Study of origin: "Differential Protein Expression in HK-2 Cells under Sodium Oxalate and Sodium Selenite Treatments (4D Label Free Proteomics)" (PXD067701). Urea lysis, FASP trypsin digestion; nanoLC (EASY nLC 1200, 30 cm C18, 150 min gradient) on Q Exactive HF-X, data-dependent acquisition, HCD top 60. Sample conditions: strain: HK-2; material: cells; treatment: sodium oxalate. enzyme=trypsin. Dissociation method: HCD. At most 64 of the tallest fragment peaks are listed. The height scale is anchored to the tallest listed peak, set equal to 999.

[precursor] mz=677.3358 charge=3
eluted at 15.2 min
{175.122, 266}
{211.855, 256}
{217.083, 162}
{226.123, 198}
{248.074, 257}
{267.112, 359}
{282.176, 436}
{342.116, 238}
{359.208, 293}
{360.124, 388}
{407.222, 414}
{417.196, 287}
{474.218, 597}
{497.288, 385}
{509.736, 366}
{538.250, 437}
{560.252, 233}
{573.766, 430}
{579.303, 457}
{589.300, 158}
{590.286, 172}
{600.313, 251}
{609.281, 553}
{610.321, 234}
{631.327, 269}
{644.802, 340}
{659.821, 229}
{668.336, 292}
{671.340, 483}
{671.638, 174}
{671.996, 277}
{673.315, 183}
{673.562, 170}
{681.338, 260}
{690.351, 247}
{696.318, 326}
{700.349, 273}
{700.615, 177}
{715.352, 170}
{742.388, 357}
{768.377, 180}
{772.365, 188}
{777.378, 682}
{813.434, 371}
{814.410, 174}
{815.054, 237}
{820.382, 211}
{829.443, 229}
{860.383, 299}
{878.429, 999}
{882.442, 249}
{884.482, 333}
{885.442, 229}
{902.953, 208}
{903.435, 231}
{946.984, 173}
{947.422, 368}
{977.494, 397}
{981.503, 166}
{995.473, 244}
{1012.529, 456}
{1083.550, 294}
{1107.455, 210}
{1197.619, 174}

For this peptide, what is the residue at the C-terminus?
K, that is, lysine.

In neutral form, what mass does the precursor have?
M = (m/z − 1.00728) × 3 = 2028.986 Da.

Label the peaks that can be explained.
ion	m/z
y_6	600.313
y_7 +A	671.340
y_8 +A	742.388
y_9 +A	813.434
y_9++	407.222
y_10 +A	884.482
y_12 +GA	1012.529
y_13 +A	1083.550
y_14 +N	1197.619
y_19++	882.442
y_20++ +E	946.984
b_2 +HE	267.112
b_6	696.318
b_7++ +H	417.196
b_8 +N	947.422
b_8++	474.218
b_9++ +A	509.736
b_10++ +G	538.250
b_11++ +A	573.766
b_12++ +A	609.281
b_13++ +A	644.802

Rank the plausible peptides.
#1 HELNMAHNAGAAAAAGTHSAK (very high, 99%)
Looks chimeric with: ETM(+15.99)VTSTTEPSR (2+), giving y_1 175.122, y_3 359.208, y_5 589.300, y_6 690.351, y_7 777.378, y_8 878.429